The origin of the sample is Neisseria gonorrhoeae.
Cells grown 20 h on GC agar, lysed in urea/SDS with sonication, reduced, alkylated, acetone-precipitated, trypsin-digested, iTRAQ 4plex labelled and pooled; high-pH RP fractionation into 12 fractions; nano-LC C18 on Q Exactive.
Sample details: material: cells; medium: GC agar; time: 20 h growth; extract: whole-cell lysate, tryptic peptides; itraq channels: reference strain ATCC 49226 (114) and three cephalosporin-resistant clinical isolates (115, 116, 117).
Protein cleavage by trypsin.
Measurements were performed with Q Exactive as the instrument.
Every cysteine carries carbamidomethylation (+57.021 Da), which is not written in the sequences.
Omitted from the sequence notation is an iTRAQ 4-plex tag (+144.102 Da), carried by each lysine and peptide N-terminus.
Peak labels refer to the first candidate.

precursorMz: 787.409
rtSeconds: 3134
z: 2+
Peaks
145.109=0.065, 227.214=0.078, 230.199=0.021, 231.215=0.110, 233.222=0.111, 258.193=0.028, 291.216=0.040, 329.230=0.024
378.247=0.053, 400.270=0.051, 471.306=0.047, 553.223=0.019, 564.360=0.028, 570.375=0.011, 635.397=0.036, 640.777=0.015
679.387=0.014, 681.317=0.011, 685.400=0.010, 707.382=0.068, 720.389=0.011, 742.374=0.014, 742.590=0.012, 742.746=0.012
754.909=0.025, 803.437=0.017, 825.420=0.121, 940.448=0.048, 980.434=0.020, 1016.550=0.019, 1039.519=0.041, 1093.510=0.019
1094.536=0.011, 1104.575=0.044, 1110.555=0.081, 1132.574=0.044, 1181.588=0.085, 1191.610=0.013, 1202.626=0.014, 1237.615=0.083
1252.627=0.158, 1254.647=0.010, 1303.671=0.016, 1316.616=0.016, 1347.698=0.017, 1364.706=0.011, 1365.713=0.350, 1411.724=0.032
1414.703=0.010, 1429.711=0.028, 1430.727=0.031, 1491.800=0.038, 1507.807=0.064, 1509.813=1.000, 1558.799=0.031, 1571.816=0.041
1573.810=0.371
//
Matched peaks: 145.109 (intact tag); 230.199 (a1); 258.193 (b1); 291.216 (y1); 329.230 (b2); 378.247 (y2); 400.270 (b3); 471.306 (b4); 570.375 (b5); 679.387 (a6); 707.382 (b6); 803.437 (y7-CH4SO); 940.448 (y8-CH4SO); 1039.519 (y9-CH4SO); 1110.555 (y10-CH4SO); 1132.574 (b11-CH4SO); 1181.588 (y11-CH4SO); 1252.627 (y12-CH4SO); 1316.616 (y12); 1573.810 (precursor)
Top hit: LAAAVDM(+15.99)AAAESK with a sodium ion in place of a proton (+21.982 Da); the site is not settled
Confidence in the match: 40%
Next best: none in contention
Observed mass: 1572.803 Da